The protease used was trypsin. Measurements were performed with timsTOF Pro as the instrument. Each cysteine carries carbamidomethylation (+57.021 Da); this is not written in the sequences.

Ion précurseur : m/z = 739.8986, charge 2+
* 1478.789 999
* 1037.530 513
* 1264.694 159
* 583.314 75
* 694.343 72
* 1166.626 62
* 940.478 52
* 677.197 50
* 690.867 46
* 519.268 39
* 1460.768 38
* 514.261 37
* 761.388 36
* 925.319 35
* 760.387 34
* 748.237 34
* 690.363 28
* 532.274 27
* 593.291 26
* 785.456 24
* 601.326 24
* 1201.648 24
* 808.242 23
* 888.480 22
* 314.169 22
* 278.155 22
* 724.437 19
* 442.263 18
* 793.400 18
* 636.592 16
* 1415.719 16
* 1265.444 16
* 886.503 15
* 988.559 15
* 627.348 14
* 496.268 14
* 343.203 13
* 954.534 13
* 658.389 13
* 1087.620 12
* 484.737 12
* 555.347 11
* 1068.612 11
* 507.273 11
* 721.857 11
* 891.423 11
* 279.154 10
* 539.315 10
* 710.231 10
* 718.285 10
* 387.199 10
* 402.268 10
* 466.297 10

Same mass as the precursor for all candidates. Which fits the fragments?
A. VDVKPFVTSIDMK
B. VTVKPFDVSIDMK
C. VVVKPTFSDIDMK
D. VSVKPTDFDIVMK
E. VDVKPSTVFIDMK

Pick A, VDVKPFVTSIDMK. b and y ions that find a matching peak: 17 for A, 6 for B, 4 for C, 5 for D and 12 for E.

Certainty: very high, 99%
Interpreted peaks: 1478.789: precursor, 1037.530: y9, 1264.694: y11, 583.314: y10 2+, 694.343: y6, 940.478: y8, 690.867: y12 2+ iso1, 519.268: y9 2+, 690.363: y12 2+, 532.274: int PFVTS, 593.291: y5, 785.456: b7, 601.326: b11 2+, 1201.648: b11, 314.169: b3, 278.155: y2, 442.263: b4, 793.400: y7, 886.503: b8, 1068.612: b10-H2O, 539.315: b5